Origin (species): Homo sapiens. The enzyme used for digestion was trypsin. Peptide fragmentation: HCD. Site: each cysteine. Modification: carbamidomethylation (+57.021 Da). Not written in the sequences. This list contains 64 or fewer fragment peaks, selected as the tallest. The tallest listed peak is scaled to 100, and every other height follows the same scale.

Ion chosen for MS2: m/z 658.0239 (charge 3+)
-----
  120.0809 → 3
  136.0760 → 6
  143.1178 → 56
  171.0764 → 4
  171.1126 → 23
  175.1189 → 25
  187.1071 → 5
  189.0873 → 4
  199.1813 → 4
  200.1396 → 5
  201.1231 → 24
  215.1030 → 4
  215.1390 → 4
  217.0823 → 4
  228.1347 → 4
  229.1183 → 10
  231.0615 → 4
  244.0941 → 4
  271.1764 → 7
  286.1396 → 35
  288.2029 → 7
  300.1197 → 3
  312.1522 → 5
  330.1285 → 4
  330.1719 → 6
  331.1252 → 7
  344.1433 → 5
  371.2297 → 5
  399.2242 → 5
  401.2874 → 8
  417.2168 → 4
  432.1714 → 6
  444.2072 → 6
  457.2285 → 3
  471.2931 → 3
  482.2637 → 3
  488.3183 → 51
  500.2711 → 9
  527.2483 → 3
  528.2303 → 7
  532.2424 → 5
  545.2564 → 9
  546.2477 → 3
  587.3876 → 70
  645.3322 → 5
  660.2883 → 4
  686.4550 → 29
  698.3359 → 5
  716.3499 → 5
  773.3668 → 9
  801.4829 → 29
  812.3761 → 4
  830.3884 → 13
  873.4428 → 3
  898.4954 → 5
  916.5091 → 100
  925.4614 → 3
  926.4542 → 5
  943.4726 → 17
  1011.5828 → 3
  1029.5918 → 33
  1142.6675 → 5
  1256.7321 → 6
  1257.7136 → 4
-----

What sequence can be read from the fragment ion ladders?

Taking the precursor at m/z 658.0239 with its charge of 3+, we get a neutral mass of 1971.050 Da.

We read the y series from the C-terminus, starting from water plus a proton (19.018):
y1 175.1189: +156.1011 = R
y2 288.2029: +113.0840 = L/I
y3 401.2874: +113.0845 = L/I
y4 488.3183: +87.0309 = S
y5 587.3876: +99.0693 = V
y6 686.4550: +99.0674 = V
y7 801.4829: +115.0279 = D
y8 916.5091: +115.0262 = D
y9 1029.5918: +113.0827 = L/I
y10 1142.6675: +113.0757 = L/I
Remainder from the last y ion to MH+: 829.39 = a stretch that the mass alone does not identify

b ions, from the N-terminus, starting at a proton (1.007):
b2 171.1126: +170.1053 = a gap that could be A + V, or G + L/I
b3 286.1396: +115.0270 = tentatively D
b4 399.2242: +113.0846 = L/I
b5 500.2711: +101.0469 = T
b7 716.3499: +216.0788 = a gap that could be D + T, or E + S
b8 830.3884: +114.0385 = N
b9 943.4726: +113.0842 = L/I

So far the sequence reads (170.1053 Da)(115.0270 Da)LT(216.0788 Da)NLLDDVVSLLR, with masses in place of the unread parts. I and L are not distinguished.

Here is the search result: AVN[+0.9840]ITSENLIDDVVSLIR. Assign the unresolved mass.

Gap 170.1053 -> AV (170.106)
Gap 115.0270 -> N[+0.9840] (115.027)
Gap 216.0788 -> SE (216.075)
The whole peptide comes to 1971.052 Da, against 1971.050 measured.

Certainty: 99%
Peak identities:
a2+: 143.1178
int(TS-H2O): 171.0764
b2+: 171.1126
y1+: 175.1189
int(VS): 187.1071
int(TS): 189.0873
int(NL-CO): 200.1396
int(SL): 201.1231
int(VN[+0.9840]): 215.1030
int(IT): 215.1390
int(SE): 217.0823
int(NL): 228.1347
int(N[+0.9840]I): 229.1183
int(DD): 231.0615
int(EN): 244.0941
y2-NH3+: 271.1764
b3+: 286.1396
y2+: 288.2029
int(DDV): 330.1285
int(SEN): 331.1252
int(IDD): 344.1433
a4+: 371.2297
b4+: 399.2242
y3+: 401.2874
int(TSEN): 432.1714
int(SENL): 444.2072
int(LIDD): 457.2285
y4-NH3+: 471.2931
b5-H2O+: 482.2637
y4+: 488.3183
b5+: 500.2711
y5+: 587.3876
y6+: 686.4550
b7-H2O+: 698.3359
b7+: 716.3499
y7+: 801.4829
b8-H2O+: 812.3761
b8+: 830.3884
y8-H2O+: 898.4954
y8+: 916.5091
b9-H2O+: 925.4614
b9-NH3+: 926.4542
b9+: 943.4726
y9-H2O+: 1011.5828
y9+: 1029.5918
y10+: 1142.6675